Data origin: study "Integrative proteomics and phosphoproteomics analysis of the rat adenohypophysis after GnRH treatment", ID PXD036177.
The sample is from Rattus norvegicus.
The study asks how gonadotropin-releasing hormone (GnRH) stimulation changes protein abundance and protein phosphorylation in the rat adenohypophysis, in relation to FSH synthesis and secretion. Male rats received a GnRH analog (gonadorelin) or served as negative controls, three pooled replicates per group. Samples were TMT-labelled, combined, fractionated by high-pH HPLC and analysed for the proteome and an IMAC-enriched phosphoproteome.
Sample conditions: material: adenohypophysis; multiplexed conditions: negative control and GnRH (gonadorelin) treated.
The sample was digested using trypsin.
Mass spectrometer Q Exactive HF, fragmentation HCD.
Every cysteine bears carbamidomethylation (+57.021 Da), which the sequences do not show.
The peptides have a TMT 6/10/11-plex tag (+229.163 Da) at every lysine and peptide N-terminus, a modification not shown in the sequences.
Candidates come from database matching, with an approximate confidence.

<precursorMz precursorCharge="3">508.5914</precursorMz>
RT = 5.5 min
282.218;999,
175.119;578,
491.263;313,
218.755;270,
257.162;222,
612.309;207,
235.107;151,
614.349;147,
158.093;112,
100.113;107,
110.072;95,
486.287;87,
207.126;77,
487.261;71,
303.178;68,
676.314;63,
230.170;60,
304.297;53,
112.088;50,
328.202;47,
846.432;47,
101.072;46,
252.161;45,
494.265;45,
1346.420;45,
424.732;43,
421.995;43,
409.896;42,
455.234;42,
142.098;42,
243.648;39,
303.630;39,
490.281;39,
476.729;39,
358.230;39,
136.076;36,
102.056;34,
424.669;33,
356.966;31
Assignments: 175.12 y1 +R, 303.18 y2 +Q, 676.31 y5 +PM[Oxidation]E, 358.23 b1 +Q, 486.29 b2 +Q, 614.35 b3 +Q, 424.73 b5(2+) +PH, 158.09 y1-NH3, 612.31 y5-CH4SO, 487.26 parent-CH4SO(3+), 101.07 imm. Q, 102.06 imm. E, 110.07 imm. H, 112.09 imm. R-NH3, 230.17 whole tag
First choice: QQQPHPM[Oxidation]EQR
Confidence: 0.99
Modified residues: oxidation on M7 | Formula: C60[13C]4H103N20[15N]O20S | Precursor mass error: +0.7 ppm | Matched intensity: 37% | Backbone bonds with an ion: 6 of 9 | Neutral mass: 1522.752 Da | Order not fixed by the main ion series: P4-H5, P6-E8